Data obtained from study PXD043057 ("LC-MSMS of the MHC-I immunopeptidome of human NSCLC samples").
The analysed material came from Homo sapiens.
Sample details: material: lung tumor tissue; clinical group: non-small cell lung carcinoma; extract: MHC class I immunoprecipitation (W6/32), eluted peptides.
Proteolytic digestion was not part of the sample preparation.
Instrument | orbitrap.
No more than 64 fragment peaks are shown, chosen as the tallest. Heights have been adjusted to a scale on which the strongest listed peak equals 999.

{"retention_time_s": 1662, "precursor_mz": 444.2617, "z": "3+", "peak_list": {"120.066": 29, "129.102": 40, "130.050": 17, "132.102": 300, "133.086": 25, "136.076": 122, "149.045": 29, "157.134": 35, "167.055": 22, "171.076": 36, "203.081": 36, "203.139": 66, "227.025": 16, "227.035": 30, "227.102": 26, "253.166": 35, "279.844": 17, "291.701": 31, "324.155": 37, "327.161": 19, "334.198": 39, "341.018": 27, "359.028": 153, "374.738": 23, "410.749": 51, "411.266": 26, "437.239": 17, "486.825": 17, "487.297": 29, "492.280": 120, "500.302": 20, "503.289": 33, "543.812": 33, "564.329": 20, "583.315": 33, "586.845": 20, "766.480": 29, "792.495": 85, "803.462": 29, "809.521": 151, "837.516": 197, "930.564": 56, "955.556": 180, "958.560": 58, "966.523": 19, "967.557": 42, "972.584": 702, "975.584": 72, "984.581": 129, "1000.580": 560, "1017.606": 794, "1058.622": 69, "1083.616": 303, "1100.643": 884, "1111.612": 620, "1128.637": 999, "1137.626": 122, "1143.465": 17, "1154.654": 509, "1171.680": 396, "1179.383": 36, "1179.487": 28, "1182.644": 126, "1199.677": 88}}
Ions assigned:
y1: 132.10
imm(Y): 136.08
y2: 203.14
b2-NH3: 253.17
b4²⁺: 291.70
b6-H2O²⁺: 374.74
b7-NH3²⁺: 410.75
b8-NH3²⁺: 492.28
b6: 766.48
a7: 809.52
b7: 837.52
a8: 972.58
b8: 1000.58
a9: 1100.64
b9-NH3: 1111.61
b9: 1128.64
a10: 1171.68
b10-NH3: 1182.64
b10: 1199.68
Top hit: IRRRPSAYQAL
Probability: 0.99
PTMs: none
Molecular formula: C58H99N21O15
Monoisotopic mass: 1329.7630 Da
Precursor error: +0.2 ppm
Matched intensity: 62%
Bond coverage: 6 of 10
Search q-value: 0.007
From protein: Macrosialin (CD68, P34810)
Residues: 344-354
Organism: Homo sapiens
Measured neutral mass: 1329.763 Da
Residues the ladder does not order: I1-R4, P5-S6